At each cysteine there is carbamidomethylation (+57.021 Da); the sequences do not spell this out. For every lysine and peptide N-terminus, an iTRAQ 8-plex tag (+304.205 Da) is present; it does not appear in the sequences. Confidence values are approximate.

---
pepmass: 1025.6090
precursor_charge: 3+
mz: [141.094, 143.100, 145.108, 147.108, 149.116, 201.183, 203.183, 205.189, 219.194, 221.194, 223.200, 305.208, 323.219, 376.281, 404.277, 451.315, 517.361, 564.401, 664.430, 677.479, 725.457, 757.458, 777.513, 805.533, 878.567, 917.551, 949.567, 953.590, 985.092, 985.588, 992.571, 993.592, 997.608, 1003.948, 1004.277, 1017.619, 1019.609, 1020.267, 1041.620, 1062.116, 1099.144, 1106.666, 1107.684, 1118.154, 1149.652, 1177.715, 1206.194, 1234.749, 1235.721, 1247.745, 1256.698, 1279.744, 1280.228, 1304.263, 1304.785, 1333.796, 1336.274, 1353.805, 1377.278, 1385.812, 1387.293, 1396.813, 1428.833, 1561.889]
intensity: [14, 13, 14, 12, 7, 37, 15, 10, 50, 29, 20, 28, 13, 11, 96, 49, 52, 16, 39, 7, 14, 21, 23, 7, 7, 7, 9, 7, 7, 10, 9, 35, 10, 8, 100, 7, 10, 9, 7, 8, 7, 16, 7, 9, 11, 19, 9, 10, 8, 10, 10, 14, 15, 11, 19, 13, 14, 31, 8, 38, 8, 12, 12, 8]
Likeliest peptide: VLFLTDIAGVLDKEM[Oxidation]QLLK
Est. probability: 0.99
Mods: oxidation on M15
Calculated mass: 3073.8229 Da
Precursor mass error: -5.8 ppm
Intensity explained: 58%
Bonds covered: 17 of 18
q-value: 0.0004
Organism: Phaeodactylum tricornutum
Neutral mass: 3073.805 Da
Residues the ladder does not order: L11-D12
Ion assignments: 376.281 = a1, 404.277 = b1, 451.315 = y1, 517.361 = b2, 564.401 = y2, 664.430 = b3, 677.479 = y3, 725.457 = y7-64^2, 757.458 = y7^2, 777.513 = b4, 805.533 = y4, 878.567 = b5, 949.567 = y11^2, 985.092 = y12^2, 985.588 = y12^2 13C, 993.592 = b6, 997.608 = b13^2, 1004.277 = p-64^3, 1017.619 = y6-64, 1019.609 = p-18^3, 1041.620 = y13^2, 1062.116 = b14^2, 1099.144 = y14^2, 1106.666 = b7, 1149.652 = y15^2, 1177.715 = b8, 1206.194 = y16^2, 1234.749 = b9, 1279.744 = y17^2, 1304.263 = b18-17^2, 1333.796 = b10, 1336.274 = y18^2, 1561.889 = b12

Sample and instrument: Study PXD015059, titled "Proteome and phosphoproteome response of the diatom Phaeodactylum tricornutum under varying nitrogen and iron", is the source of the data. Sample organism: Phaeodactylum tricornutum. Recorded for this sample: material: cells. The sample was digested using trypsin. Data acquired on LTQ Orbitrap Velos.